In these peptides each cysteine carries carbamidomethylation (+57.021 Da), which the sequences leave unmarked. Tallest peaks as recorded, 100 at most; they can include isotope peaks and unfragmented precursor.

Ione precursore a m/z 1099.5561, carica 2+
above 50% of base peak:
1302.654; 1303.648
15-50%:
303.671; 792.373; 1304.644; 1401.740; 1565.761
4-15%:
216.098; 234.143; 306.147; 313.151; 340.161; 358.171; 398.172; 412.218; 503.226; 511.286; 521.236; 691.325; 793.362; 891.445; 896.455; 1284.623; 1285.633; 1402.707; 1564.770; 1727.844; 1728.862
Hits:
1. ISQAAYYVPSQVVTNDDLSK [0.90]
PTMs: none; Chemical formula: C97H152N24O34; Calculated monoisotopic mass: 2197.0903 Da; Intensity explained: 79%; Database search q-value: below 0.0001; Measured neutral mass: 2197.098 Da
Interpreted peaks: 234.143 -> y2, 691.325 -> y6, 792.373 -> y7, 891.445 -> y8, 1302.654 -> y12, 1401.740 -> y13, 1564.770 -> y14, 1727.844 -> y15, 896.455 -> b8, 1284.623 -> y12-H2O, 1285.633 -> y12-NH3, 216.098 -> int(SQ), 306.147 -> int(AAY), 313.151 -> int(PSQ), 358.171 -> int(SQAA), 398.172 -> int(AYY), 412.218 -> int(VPSQ), 511.286 -> int(PSQVV), 1303.648 -> y12 13C, 1304.644 -> y12 13C2, 1565.761 -> y14 13C

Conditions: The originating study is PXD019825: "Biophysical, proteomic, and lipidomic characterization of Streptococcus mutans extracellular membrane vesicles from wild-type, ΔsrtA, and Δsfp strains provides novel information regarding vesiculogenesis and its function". Material from Streptococcus mutans serotype C was analysed. Recorded for this sample: material: cytoplasmic membrane; medium: Terleckyj defined medium; genotype: wild type. Digestion enzyme: trypsin. Analysis was carried out on Q Exactive HF.